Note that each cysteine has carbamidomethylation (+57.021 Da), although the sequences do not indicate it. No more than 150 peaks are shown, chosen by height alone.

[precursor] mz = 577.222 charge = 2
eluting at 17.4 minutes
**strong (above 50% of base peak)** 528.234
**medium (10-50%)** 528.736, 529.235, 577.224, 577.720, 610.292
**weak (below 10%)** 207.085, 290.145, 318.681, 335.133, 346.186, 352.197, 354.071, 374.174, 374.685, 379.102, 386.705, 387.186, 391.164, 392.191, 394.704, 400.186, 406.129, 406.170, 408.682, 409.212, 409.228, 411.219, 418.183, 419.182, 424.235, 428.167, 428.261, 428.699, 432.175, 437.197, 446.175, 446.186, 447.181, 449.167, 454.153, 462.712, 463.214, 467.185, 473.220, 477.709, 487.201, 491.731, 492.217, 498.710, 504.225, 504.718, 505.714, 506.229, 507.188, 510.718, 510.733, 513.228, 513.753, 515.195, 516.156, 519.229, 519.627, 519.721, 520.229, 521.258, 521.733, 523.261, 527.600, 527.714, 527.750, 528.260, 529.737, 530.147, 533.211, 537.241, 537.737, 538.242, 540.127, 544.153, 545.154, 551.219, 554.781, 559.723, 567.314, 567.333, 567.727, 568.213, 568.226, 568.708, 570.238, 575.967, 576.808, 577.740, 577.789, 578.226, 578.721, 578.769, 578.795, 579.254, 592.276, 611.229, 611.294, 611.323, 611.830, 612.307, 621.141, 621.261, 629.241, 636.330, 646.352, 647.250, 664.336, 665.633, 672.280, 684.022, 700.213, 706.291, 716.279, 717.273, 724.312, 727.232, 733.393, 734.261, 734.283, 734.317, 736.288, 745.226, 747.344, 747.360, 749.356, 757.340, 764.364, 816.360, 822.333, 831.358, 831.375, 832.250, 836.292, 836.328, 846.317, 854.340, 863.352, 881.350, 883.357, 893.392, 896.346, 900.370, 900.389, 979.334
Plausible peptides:
* (pyro)-QAGS(ph)HSNSFR, confident, 99%
Modifications: cyclisation to pyroglutamate on the N-terminus and phosphorylation on S4
Calculated monoisotopic mass: 1152.4350 Da
Cleavages seen: 6 of 9
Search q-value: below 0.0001
From protein: Receptor-type tyrosine-protein phosphatase alpha (PTPRA, P18433)
Location: 182-191
Taxon: Homo sapiens
Assigned peaks: 528.234 prec-H3PO4 2+ | 528.736 prec-H3PO4 2+ iso1 | 577.224 prec 2+ | 610.292 y(5) | 529.235 prec-H3PO4 2+ iso2 | 529.737 prec-H3PO4 2+ iso3 | 523.261 y(4) | 611.294 y(5) iso1 | 446.175 b(5)-H3PO4 | 568.708 prec-NH3 2+ | 437.197 y(8)-H3PO4 2+ | 533.211 b(6)-H3PO4 | 747.360 y(6) | 734.283 b(8)-H3PO4 | 516.156 a(5) | 592.276 y(5)-H2O | 881.350 b(9)-H3PO4 | 568.226 prec-H2O 2+ | 409.212 y(3) | 374.174 y(6) 2+ | 544.153 b(5) | 647.250 b(7)-H3PO4 | 816.360 y(7)-H3PO4 | 506.229 y(4)-NH3 | 408.682 y(7)-H3PO4 2+ | 449.167 y(7)-NH3 2+ | 832.250 b(8) | 392.191 y(3)-NH3 | 545.154 b(5) iso1 | 745.226 b(7) | 979.334 b(9) | 896.346 y(7)-H2O | 447.181 b(5)-H3PO4 iso1

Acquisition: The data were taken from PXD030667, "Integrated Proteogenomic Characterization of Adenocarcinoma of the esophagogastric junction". Organism: Homo sapiens. Enzymatic digestion was performed using trypsin. Acquisition was done on autoflex.